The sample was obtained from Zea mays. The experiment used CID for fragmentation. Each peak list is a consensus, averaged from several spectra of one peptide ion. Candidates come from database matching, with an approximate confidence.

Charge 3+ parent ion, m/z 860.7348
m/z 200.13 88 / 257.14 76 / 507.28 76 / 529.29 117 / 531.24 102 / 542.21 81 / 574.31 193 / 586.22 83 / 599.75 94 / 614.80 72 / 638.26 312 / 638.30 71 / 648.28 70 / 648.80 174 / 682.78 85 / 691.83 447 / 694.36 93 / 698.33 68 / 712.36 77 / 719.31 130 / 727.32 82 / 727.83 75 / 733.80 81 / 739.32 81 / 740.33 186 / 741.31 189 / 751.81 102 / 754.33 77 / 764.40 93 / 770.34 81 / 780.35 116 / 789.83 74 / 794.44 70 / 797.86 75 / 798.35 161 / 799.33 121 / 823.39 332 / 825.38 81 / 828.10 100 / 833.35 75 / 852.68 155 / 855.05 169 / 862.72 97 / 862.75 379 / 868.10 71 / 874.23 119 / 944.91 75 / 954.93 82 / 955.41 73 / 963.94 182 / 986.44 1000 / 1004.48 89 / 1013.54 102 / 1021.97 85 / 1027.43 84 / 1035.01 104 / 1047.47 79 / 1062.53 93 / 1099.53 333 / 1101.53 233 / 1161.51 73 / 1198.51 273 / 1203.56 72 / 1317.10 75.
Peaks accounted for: 986.44: y8; 691.83: y11^2; 1099.53: y9; 823.39: y7; 638.26: b7-NH3; 1198.51: b13; 740.33: y12-NH3^2; 855.05: prec-NH3^3; 529.29: y5; 1027.43: b11; 954.93: y17-NH3^2; 542.21: b6
Candidate peptides:
1. GPDGNTIGPSMGNPWIYMYPN(deam)GLK: 0.90
Modified residues: deamidation on N21 | Monoisotopic mass: 2579.1825 Da | Share of listed intensity explained: 39% | Order taken from the database: G1-T6, I7-M11, G12-N13, P14-W15, M18-Y19, P20-K24